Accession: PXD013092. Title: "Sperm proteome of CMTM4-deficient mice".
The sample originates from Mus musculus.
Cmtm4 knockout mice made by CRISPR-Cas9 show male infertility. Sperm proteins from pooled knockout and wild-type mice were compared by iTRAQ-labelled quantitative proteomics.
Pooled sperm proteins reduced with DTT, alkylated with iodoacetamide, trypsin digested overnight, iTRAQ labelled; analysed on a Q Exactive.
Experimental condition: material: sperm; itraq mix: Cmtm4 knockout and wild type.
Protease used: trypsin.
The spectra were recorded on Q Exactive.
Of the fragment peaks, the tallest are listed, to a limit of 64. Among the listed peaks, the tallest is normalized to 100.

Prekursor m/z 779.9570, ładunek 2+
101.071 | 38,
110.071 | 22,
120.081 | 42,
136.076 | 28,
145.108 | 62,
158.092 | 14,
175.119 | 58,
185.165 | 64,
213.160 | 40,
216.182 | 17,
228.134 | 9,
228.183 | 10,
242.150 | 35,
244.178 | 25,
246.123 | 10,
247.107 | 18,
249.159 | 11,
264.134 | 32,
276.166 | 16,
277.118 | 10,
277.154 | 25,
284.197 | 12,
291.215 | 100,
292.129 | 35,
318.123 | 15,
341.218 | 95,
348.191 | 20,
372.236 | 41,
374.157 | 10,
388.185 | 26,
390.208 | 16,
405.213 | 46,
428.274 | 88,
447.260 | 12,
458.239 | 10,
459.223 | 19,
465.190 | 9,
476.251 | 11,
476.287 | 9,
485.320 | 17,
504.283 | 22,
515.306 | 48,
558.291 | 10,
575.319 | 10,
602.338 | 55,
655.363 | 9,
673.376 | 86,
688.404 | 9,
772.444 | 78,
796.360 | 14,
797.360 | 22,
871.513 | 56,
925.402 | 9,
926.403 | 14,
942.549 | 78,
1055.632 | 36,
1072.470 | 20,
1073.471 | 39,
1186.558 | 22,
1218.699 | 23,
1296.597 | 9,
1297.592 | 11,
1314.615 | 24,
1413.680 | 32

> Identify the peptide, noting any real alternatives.
1. VIQYLAVVASSHK(+144.10) (99%)

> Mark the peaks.
- y1, 291.215
- y2, 428.274
- y3, 515.306
- y4, 602.338
- y5, 673.376
- y6, 772.444
- y7, 871.513
- y8, 942.549
- y9, 1055.632
- y10, 1218.699
- b2, 213.160
- b3, 341.218
- b4, 504.283
- b6, 688.404
- y5-H2O, 655.363
- a2, 185.165
- a4, 476.287
- int IQ, 242.150
- int YL-CO, 249.159
- int QY-CO, 264.134
- int YL, 277.154
- int LAV, 284.197
- int QY, 292.129
- int YLA, 348.191
- int IQY, 405.213
- int YLAV, 447.260
- int QYLA, 476.251
- Imm-Q, 101.071
- Imm-H, 110.071
- Imm-Y, 136.076
- whole tag, 145.108

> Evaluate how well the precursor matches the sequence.
m/z calculated: 779.9573. Resulting error: -0.4 ppm.

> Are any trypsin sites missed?
Missed cleavages: none.